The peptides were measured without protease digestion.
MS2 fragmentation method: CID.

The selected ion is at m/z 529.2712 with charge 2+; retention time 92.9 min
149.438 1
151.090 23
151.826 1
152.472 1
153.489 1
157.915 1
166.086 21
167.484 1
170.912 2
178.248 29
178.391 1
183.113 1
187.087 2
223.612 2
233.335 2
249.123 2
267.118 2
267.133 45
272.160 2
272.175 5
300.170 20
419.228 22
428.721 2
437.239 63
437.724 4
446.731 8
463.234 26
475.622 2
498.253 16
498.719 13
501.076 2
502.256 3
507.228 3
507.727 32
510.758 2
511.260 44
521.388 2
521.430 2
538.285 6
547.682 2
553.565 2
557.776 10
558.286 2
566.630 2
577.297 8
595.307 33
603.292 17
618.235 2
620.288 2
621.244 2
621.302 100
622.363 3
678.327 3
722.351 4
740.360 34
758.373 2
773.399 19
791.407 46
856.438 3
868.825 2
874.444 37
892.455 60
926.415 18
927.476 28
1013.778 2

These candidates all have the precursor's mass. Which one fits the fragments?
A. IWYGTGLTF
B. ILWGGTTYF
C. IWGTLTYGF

Answer: A
b and y ion matches: 12 for A, 2 for B and 4 for C.

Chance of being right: 0.99
Annotated peaks:
166.086: y1+
267.133: y2+
437.239: y4+
538.285: y5+
595.307: y6+
758.373: y7+
300.170: b2+
463.234: b3+
621.302: b5+
678.327: b6+
791.407: b7+
892.455: b8+
249.123: y2-H2O+
419.228: y4-H2O+
577.297: y6-H2O+
740.360: y7-H2O+
603.292: b5-H2O+
773.399: b7-H2O+
874.444: b8-H2O+
272.175: a2+
272.160: int(TGL)